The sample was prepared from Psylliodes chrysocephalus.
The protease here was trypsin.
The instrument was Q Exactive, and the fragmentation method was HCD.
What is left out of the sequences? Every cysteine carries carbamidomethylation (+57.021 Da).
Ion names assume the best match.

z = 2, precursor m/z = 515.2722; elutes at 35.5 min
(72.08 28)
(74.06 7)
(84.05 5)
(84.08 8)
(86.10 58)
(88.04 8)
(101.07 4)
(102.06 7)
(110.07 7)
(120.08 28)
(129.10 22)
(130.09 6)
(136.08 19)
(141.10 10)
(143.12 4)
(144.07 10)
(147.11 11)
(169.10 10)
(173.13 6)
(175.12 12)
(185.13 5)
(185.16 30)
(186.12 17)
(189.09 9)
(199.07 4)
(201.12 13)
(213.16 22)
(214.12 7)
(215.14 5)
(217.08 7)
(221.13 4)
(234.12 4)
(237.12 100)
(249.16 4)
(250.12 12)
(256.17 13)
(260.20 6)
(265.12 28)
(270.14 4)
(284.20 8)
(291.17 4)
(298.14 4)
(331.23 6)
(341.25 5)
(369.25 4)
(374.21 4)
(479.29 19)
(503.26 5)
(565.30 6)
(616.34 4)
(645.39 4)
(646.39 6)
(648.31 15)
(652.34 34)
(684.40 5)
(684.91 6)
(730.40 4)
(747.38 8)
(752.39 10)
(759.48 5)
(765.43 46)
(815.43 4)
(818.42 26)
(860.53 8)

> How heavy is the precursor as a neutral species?
First m/z − 1.00728, then × 2: 1028.530 Da.

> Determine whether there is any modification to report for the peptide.
No, there is none to report.

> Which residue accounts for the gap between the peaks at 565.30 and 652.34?
That is a gap of 87.04, so it matches serine (S) (residue mass 87.03).

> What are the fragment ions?
175.12 = y1 +R; 565.30 = y4 +NYL; 652.34 = y5 +S; 765.43 = y6 +L; 265.12 = b2 +TY; 374.21 = y6-H2O(2+); 74.06 = a1; 237.12 = a2; 86.10 = imm L/I; 136.08 = imm Y

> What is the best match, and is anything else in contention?
TYLSNYLR, probability 0.98

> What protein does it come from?
Uncharacterized protein (PSYICH_LOCUS8518, A0A9P0GG61), residues 161 to 168.